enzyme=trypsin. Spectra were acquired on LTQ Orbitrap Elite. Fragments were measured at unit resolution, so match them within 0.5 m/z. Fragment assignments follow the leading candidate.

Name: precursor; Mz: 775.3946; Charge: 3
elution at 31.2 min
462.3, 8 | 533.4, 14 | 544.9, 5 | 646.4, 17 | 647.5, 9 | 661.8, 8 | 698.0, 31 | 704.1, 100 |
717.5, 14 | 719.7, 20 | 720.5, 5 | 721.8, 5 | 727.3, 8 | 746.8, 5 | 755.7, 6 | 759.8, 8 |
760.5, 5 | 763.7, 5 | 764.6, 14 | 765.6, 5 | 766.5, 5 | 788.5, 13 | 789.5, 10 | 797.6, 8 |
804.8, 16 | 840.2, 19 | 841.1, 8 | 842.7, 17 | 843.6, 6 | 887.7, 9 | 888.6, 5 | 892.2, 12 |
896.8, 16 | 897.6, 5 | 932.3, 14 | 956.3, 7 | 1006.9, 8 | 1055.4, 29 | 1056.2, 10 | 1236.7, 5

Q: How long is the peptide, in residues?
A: The peptide has 23 residues.

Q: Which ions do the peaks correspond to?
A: 462.3: y4; 533.4: y5; 544.9: b11^2+; 646.4: y6; 647.5: y6 13C; 661.8: b13^2+; 698.0: y20-H2O^3+; 704.1: y20^3+; 717.5: y7; 719.7: b14^2+; 764.6: y15^2+; 788.5: y8; 797.6: b8; 804.8: b16^2+; 840.2: b17^2+; 842.7: y16^2+; 887.7: y9 or b18-H2O^2+; 892.2: y17^2+; 896.8: b18^2+; 932.3: b19^2+; 956.3: y18^2+; 1055.4: y20^2+; 1236.7: y12

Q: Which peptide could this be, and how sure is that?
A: SGAPTQVRPGHSFDVAALASAER
Match confidence: 99%

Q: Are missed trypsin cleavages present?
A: No missed cleavages.

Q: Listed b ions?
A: b8, b11, b13, b14, b16, b17, b18 and b19.

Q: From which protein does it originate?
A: Uncharacterized protein (Tb09.211.0950, Q38E61), residues 915 to 937.